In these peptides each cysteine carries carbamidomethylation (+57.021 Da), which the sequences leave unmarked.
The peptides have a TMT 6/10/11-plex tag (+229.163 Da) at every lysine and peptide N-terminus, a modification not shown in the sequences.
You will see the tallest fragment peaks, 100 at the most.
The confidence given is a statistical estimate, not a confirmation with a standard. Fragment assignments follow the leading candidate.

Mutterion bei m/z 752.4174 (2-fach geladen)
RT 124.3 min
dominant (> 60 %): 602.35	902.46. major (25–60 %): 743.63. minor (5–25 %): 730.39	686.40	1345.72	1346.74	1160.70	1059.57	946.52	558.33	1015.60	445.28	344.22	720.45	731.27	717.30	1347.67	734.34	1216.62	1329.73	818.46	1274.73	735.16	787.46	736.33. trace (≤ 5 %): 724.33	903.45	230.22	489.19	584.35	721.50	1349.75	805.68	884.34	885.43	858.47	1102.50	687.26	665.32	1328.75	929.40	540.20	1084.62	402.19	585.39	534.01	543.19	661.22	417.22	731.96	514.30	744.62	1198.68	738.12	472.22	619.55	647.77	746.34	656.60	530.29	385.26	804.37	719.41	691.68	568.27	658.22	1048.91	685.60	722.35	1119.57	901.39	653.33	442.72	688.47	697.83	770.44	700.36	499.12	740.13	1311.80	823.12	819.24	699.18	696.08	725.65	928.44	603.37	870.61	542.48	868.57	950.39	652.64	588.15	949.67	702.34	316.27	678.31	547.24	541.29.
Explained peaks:
344.22  b1
385.26  y3-17
402.19  y3
417.22  a2
445.28  b2
472.22  y4-17
489.19  y4
558.33  b3
584.35  y5-18
602.35  y5
603.37  y5 isotope
686.40  b4
687.26  b4 isotope
717.30  y6
743.63  precursor-18^2
787.46  b5
818.46  y7
902.46  b6
903.45  b6 isotope
929.40  y8-17
946.52  y8
1015.60  b7
1059.57  y9
1084.62  b8-18
1102.50  b8
1160.70  y10
1198.68  b9-18
1216.62  b9
1329.73  b10
Candidate: NTLQTDLSNIR
Match probability: 99%
Modifications: only the fixed ones
Mass error: -3.5 ppm
Share of listed intensity explained: 65%
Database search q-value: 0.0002
Protein: Immunity-related GTPase family M protein (Irgm, Q6AYC2)
Residues: 248-258
Neutral mass: 1502.820 Da
Order taken from the database: none

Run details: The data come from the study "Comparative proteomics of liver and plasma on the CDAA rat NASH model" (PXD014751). Sample source (organism): Rattus norvegicus. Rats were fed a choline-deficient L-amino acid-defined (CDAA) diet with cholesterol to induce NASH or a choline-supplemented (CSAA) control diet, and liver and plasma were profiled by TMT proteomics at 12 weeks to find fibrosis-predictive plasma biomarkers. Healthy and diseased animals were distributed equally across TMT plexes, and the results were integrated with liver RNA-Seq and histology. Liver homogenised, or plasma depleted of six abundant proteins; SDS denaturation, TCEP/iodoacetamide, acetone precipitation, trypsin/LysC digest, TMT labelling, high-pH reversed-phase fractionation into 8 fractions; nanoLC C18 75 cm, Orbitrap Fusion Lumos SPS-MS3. Conditions of this sample: strain: Han Wistar (RjHan:WI); time: 12 weeks on diet; diet: CDAA and CSAA animals mixed in one TMT plex. The sample was digested using trypsin. Fragmentation was carried out by CID, with Orbitrap Fusion Lumos as the instrument. Fragment masses are of low resolution, good to about 0.5 m/z.